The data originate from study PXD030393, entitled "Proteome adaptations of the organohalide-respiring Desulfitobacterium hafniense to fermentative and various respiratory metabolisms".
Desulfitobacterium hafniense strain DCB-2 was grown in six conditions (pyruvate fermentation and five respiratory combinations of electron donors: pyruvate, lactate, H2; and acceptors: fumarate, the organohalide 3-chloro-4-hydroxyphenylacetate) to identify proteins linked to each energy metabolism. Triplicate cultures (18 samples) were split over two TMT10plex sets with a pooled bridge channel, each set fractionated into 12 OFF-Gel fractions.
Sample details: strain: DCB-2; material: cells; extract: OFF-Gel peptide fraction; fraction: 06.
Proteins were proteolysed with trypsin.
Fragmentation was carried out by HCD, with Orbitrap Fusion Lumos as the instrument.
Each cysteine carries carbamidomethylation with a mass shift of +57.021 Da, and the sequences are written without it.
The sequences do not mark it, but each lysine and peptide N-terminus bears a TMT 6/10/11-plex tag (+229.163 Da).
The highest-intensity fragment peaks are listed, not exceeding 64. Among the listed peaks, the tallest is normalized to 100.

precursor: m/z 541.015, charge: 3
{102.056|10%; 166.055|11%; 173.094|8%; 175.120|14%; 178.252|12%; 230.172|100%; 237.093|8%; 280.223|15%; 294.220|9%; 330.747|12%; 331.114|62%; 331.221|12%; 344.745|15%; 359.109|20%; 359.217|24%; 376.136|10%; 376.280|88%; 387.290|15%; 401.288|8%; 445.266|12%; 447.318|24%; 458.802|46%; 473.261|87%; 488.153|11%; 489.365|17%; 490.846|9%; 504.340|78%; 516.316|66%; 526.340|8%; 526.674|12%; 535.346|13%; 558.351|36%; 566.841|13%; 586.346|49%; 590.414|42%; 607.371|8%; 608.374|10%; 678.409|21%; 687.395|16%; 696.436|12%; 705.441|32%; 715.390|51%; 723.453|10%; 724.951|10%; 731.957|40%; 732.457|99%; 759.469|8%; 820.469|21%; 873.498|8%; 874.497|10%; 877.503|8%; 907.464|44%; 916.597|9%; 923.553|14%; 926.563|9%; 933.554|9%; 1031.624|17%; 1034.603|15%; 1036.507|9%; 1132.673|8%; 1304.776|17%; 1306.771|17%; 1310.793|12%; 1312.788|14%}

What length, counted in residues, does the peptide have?
Number of residues: 8.

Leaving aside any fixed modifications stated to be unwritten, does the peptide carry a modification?
No, there is none to report.

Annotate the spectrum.
376.280 is y1, 489.365 is y2, 590.414 is y3, 705.441 is y4, 820.469 is y5, 933.554 is y6, 1034.603 is y7, 294.220 is b1++, 344.745 is b2++, 401.288 is b3++, 916.597 is b4, 458.802 is b4++, 1031.624 is b5, 516.316 is b5++, 1132.673 is b6, 566.841 is b6++, 230.172 is tag ion

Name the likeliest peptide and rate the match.
KTLDDTLK [99%]

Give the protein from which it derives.
Sec-independent translocation protein mttA/Hcf106 (Dhaf_3362, B8G2N0), residues 60 to 67.

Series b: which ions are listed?
b1, b2, b3, b4, b5 and b6.

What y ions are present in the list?
y1, y2, y3, y4, y5, y6 and y7.